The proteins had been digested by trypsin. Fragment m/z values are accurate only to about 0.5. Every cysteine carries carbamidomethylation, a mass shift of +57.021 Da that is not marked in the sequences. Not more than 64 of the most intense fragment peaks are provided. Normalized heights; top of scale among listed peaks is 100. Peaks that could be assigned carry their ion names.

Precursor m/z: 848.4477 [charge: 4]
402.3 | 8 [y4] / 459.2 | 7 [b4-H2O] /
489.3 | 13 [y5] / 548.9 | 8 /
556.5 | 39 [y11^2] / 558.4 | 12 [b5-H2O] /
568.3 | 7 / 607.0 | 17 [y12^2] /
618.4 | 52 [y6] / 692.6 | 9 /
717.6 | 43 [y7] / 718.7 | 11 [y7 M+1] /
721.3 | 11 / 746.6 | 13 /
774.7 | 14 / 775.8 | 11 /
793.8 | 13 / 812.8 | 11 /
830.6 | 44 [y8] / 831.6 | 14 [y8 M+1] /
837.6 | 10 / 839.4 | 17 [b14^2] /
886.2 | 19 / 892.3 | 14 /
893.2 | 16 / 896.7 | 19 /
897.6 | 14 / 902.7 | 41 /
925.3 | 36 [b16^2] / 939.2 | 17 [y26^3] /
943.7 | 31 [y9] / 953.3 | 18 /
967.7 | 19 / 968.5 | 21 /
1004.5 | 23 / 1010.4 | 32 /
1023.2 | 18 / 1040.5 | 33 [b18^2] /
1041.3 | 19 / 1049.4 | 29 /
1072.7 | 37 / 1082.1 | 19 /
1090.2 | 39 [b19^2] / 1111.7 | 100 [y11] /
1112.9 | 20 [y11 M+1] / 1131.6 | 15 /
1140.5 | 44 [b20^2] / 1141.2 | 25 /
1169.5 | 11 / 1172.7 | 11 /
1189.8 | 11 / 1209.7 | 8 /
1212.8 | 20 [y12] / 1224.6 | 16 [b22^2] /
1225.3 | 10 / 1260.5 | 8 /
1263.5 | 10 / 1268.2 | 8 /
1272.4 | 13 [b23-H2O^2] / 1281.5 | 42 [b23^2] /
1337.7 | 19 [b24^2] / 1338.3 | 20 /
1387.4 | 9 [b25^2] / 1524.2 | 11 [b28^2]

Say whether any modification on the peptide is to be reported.
The answer is no.

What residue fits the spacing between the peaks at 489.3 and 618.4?
The separation is 129.1, consistent with glutamate (E) at residue mass 129.0.

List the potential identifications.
{"EYAIVNLDQLNKFEDGTEVTPALLVESGVVK": 0.99}

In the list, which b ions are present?
b14, b16, b18, b19, b20, b22, b23, b24, b25 and b28.

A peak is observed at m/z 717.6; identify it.
m/z 717.6 = y7; the last 7 residues (VESGVVK), charge 1+.